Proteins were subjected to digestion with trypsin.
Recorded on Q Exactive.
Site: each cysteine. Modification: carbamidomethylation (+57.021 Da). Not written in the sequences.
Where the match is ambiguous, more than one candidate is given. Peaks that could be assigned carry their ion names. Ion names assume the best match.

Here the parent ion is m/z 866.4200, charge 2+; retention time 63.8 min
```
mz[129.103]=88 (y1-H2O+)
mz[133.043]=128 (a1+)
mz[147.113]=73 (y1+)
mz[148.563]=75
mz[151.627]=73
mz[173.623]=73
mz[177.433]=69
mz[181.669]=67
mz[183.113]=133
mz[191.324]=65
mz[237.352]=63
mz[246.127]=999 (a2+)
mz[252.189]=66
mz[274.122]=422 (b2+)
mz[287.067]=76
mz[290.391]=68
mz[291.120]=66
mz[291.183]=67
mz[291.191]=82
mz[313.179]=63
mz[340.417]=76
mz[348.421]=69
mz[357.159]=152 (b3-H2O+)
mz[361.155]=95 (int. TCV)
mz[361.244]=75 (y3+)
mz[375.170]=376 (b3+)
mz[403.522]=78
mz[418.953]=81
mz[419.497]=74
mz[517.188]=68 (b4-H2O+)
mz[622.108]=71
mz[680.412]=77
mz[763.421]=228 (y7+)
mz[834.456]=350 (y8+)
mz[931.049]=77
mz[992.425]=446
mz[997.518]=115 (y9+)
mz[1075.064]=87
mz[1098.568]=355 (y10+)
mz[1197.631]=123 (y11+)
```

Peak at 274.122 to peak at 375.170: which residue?
Delta = 101.048; match: threonine (T) (residue mass 101.048).

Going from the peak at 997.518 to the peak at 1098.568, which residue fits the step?
The separation is 101.050, consistent with threonine (T) at residue mass 101.048.

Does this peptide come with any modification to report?
None to report.

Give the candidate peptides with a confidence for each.
CLTCVTYATSDVTIK (0.99)

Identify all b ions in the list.
b2 and b3.